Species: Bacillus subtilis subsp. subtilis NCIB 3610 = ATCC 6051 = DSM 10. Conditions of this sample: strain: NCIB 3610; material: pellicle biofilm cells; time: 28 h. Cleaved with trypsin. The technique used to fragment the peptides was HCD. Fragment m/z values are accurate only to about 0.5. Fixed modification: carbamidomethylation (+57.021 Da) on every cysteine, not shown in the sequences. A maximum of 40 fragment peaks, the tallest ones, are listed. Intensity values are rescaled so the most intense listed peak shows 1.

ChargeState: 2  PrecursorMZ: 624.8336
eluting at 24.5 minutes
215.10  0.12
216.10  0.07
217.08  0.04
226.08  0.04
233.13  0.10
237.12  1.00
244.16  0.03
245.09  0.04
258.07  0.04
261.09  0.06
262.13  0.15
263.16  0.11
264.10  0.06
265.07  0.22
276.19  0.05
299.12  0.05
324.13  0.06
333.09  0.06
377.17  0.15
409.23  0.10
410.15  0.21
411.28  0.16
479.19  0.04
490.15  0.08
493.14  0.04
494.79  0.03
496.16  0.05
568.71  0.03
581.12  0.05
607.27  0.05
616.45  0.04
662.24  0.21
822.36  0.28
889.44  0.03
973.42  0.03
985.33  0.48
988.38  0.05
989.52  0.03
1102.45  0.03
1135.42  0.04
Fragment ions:
276.19	y2 +EK
889.44	y7
988.38	y8 +V
494.79	y8^2+
1135.42	y9 +F
261.09	b2 +IF
973.42	b8
1102.45	b9 +E
258.07	y2-H2O
233.13	a2
989.52	y8 iso1
Putative IDs:
  IFVVRDENEK [90%]
Molecular formula: C55H89N15O18 | Mass error: +1.3 ppm | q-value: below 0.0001 | From protein: SacPA operon antiterminator (sacT, P26212) | Observed mass: 1247.653 Da